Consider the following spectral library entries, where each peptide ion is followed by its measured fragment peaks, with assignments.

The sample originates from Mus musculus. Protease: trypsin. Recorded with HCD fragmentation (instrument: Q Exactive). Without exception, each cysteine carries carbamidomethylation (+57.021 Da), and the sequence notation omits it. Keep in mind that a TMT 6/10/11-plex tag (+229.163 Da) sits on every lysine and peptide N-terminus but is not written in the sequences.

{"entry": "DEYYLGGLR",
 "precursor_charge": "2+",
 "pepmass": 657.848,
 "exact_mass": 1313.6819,
 "m_z": [100.112, 101.116, 102.055, 110.071, 112.087, 115.087, 116.071, 120.081, 136.075, 158.092, 173.149, 175.119, 175.156, 176.159, 186.153, 188.159, 228.134, 230.170, 248.180, 271.176, 273.212, 313.243, 345.197, 349.243, 359.212, 376.275, 377.239, 385.220, 402.255, 412.935, 446.244, 447.311, 474.236, 487.307, 498.799, 505.316, 522.843, 536.841, 544.363, 560.395, 572.377, 582.865, 586.375, 625.380, 625.883, 637.301, 746.459, 772.367, 800.364, 819.378, 828.538, 841.455, 874.530, 913.452, 970.494, 1027.488, 1035.437, 1092.631, 1093.635, 1096.643, 1156.548, 1157.554, 1159.559, 1160.561],
 "intensity": [74, 85, 55, 461, 46, 40, 44, 124, 216, 128, 61, 340, 42, 72, 57, 74, 50, 999, 393, 41, 67, 63, 109, 61, 72, 247, 89, 42, 253, 48, 51, 83, 87, 114, 43, 50, 73, 138, 40, 45, 44, 44, 169, 74, 560, 163, 67, 44, 179, 44, 43, 68, 45, 42, 136, 69, 40, 51, 84, 55, 45, 97, 62, 102],
 "ion": ["", "", "imm E", "", "imm R-NH3", "", "", "", "imm Y", "y1-NH3+", "", "y1+", "", "", "", "", "int. LGG", "cleaved tag", "", "y2-NH3+", "", "", "b1+", "", "", "", "", "y4-NH3+", "", "", "a2+", "", "b2+", "", "", "", "", "", "", "", "", "", "", "", "", "b3+", "", "a4+", "b4+", "", "", "y7+", "", "b5+", "y8+", "b7+", "", "", "", "", "", "", "", ""]}
How sure: very strong

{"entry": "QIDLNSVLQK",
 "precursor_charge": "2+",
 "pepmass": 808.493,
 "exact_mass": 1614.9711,
 "m_z": [101.071, 110.071, 120.081, 136.075, 169.133, 173.149, 175.119, 175.156, 176.159, 186.153, 188.159, 197.128, 212.102, 230.170, 247.196, 248.180, 304.161, 310.211, 313.243, 330.233, 343.254, 358.228, 376.275, 400.276, 443.317, 446.739, 471.312, 487.307, 495.266, 504.333, 530.802, 544.799, 549.285, 586.339, 589.320, 617.417, 626.369, 661.632, 699.422, 716.492, 755.412, 787.487, 799.978, 803.517, 813.465, 840.406, 872.500, 882.487, 892.471, 900.494, 917.560, 971.573, 981.555, 999.565, 1030.645, 1112.649, 1145.669, 1240.709, 1258.753, 1386.821, 1457.855, 1458.853, 1460.860, 1461.858],
 "intensity": [45, 169, 157, 119, 52, 101, 78, 33, 81, 57, 51, 48, 79, 999, 41, 200, 86, 36, 35, 195, 40, 475, 394, 47, 56, 136, 139, 46, 38, 217, 58, 85, 45, 512, 42, 247, 34, 32, 104, 60, 106, 36, 79, 97, 135, 42, 42, 59, 70, 148, 104, 44, 94, 128, 168, 98, 100, 64, 105, 33, 58, 119, 90, 98],
 "ion": ["imm Q", "", "", "", "", "", "", "", "", "", "", "", "", "cleaved tag", "", "", "", "", "", "a1+", "", "b1+", "y1+", "", "a2+", "", "b2+", "y2-NH3+", "", "y2+", "", "", "", "b3+", "", "y3+", "", "", "b4+", "y4+", "", "", "precursor-NH3++", "y5+", "b5+", "", "a6+", "b6-H2O+", "", "b6+", "y6+", "a7+", "b7-H2O+", "b7+", "y7+", "b8+", "y8+", "b9+", "y9+", "", "", "", "", ""]}
How sure: very strong

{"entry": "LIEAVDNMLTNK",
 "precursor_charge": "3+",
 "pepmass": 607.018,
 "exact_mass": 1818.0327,
 "m_z": [104.053, 110.071, 120.081, 136.075, 143.118, 168.102, 170.092, 171.112, 185.055, 187.144, 196.097, 202.082, 212.066, 215.102, 215.139, 217.136, 218.095, 229.166, 230.077, 230.170, 248.180, 268.092, 281.185, 286.139, 309.180, 313.243, 315.259, 328.712, 329.145, 330.270, 343.254, 376.275, 378.246, 428.342, 456.337, 473.291, 490.318, 547.339, 557.385, 558.301, 573.355, 574.338, 585.380, 590.362, 591.365, 601.350, 628.421, 638.406, 655.413, 656.416, 686.440, 689.337, 690.341, 704.449, 727.491, 755.485, 870.511, 939.534, 956.559, 966.541, 967.527, 984.554, 1010.568, 1115.595],
 "intensity": [476, 76, 41, 34, 31, 55, 43, 44, 58, 49, 31, 35, 40, 74, 45, 34, 34, 32, 204, 744, 49, 37, 51, 38, 40, 41, 71, 57, 49, 39, 247, 410, 37, 33, 225, 103, 532, 44, 40, 79, 46, 63, 532, 32, 999, 38, 58, 49, 42, 921, 56, 34, 37, 312, 41, 323, 727, 31, 85, 32, 32, 555, 62, 66],
 "ion": ["imm M", "", "", "", "int. AV-CO", "", "", "int. AV", "", "int. LT-CO", "", "int. DN-CO", "", "int. VD", "int. LT", "", "", "", "int. DN", "cleaved tag", "", "", "", "int. AVD", "", "", "a1+", "", "int. VDN", "", "b1+", "y1+", "", "a2+", "b2+", "y2-NH3+", "y2+", "", "a3+", "", "y3-H2O+", "y3-NH3+", "b3+", "", "y3+", "", "a4+", "b4-H2O+", "", "b4+", "y4-H2O+", "", "", "y4+", "a5+", "b5+", "b6+", "", "a7+", "b7-H2O+", "b7-NH3+", "b7+", "", "b8+"]}
How sure: very strong